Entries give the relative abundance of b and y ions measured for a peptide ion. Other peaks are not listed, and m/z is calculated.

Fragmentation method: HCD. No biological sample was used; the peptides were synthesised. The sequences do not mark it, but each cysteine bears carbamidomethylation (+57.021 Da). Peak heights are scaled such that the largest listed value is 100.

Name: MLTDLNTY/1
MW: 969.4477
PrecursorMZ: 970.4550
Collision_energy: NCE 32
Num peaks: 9
182.081 4 y1
245.132 70 b2
283.129 12 y2
346.180 21 b3
397.172 5 y3
461.206 100 b4
574.291 23 b5
688.333 6 b6
789.381 10 b7

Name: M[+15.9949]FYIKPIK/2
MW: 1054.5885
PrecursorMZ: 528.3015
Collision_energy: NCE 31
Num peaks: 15
147.113 49 y1
260.197 7 y2
295.111 49 b2
357.250 100 y3
381.250 13 y6^2
398.707 2 b6^2
454.784 8 y7^2
458.174 64 b3
485.345 43 y4
571.258 10 b4
598.429 48 y5
699.353 2 b5
761.492 100 y6
796.406 3 b6
908.560 25 y7

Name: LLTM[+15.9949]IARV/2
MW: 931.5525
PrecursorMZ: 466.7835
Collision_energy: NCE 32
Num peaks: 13
118.086 7 y1
227.175 27 b2
274.187 7 y2
303.176 5 y5^2
328.223 4 b3
345.224 22 y3
353.699 15 y6^2
408.244 5 b7^2
458.309 43 y4
475.258 2 b4
605.344 34 y5
706.392 100 y6
819.476 14 y7

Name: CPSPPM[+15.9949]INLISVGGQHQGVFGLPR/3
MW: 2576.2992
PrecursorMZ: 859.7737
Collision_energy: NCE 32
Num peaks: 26
175.119 16 y1
258.091 36 b2
272.172 20 y2
345.123 100 b3
442.175 4 b4
442.277 14 y4
505.780 18 y9^2
589.346 23 y5
598.320 5 y11^2
626.831 14 y12^2
719.881 25 y14^2
776.423 16 y15^2
799.348 7 b7
832.965 5 y16^2
873.494 29 y8
889.987 18 y17^2
1010.553 20 y9
1020.046 5 y19^2
1068.573 34 y20^2
1117.099 34 y21^2
1160.615 12 y22^2
1195.633 7 y11
1252.655 39 y12
1351.723 7 y13
1438.755 32 y14
1551.839 11 y15

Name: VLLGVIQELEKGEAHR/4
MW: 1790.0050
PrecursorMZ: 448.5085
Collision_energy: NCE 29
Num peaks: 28
175.119 11 y1
213.160 35 b2
312.178 4 y2
326.244 3 b3
349.191 6 y6^2
383.215 9 y3
383.265 10 b4
399.539 1 y10^3
413.712 5 y7^2
437.233 9 y11^3
470.254 21 y8^2
482.334 9 b5
489.263 2 y13^3
512.258 4 y4
526.958 6 y14^3
534.775 43 y9^2
569.279 28 y5
595.418 1 b6
598.805 50 y10^2
655.347 78 y11^2
697.374 15 y6
704.881 23 y12^2
733.392 100 y13^2
789.934 6 y14^2
826.417 8 y7
939.501 9 y8
1068.543 5 y9
1196.602 3 y10

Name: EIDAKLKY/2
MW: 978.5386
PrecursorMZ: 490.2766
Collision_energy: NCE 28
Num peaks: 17
182.081 64 y1
243.134 16 b2
310.176 22 y2
311.700 16 y5^2
358.161 4 b3
369.213 27 y6^2
399.740 14 b7^2
423.260 17 y3
425.755 15 y7^2
429.198 3 b4
551.355 20 y4
557.293 3 b5
622.392 29 y5
670.377 13 b6
737.419 100 y6
798.472 19 b7
850.503 5 y7

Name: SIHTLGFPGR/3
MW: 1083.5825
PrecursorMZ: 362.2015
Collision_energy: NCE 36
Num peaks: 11
165.100 32 y3^2
175.119 48 y1
232.140 49 y2
329.193 100 y3
338.182 21 b3
439.230 11 b4
476.262 3 y4
533.283 5 y5
552.314 1 b5
609.336 4 b6
646.367 1 y6

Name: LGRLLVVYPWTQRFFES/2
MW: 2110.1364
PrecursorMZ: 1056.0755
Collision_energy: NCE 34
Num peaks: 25
171.113 4 b2
235.092 4 y2
327.214 54 b3
440.298 12 b4
553.382 23 b5
652.450 28 b6
685.330 6 y5
751.519 49 b7
791.964 52 b13^2
813.389 8 y6
865.499 6 b14^2
914.582 75 b8
939.033 15 b15^2
971.023 12 y15^2
999.533 9 y16^2
1003.554 100 b16^2
1100.516 6 y8
1197.569 73 y9
1298.762 9 b11
1360.632 53 y10
1426.821 7 b12
1459.700 40 y11
1558.769 30 y12
1671.853 13 y13
1784.937 24 y14

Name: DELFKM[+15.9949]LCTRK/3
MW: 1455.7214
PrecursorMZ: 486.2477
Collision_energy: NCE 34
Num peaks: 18
147.113 15 y1
245.077 100 b2
282.650 4 y4^2
303.214 3 y2
339.192 3 y5^2
358.161 9 b3
404.262 14 y3
412.710 14 y6^2
476.757 48 y7^2
550.291 60 y8^2
564.292 24 y4
606.833 43 y9^2
633.324 2 b5
671.354 2 y10^2
677.376 19 y5
780.360 1 b6
824.412 15 y6
952.507 4 y7

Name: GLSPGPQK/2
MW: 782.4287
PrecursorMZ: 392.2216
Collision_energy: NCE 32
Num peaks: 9
147.113 29 y1
171.113 79 b2
258.145 18 b3
263.653 58 y5^2
307.169 16 y6^2
372.224 58 y3
429.246 86 y4
526.298 100 y5
613.330 56 y6

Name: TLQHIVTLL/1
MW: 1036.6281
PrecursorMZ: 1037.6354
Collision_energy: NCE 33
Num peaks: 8
215.139 6 b2
343.198 11 b3
480.257 100 b4
593.341 74 b5
692.409 30 b6
695.445 4 y6
793.457 11 b7
906.541 4 b8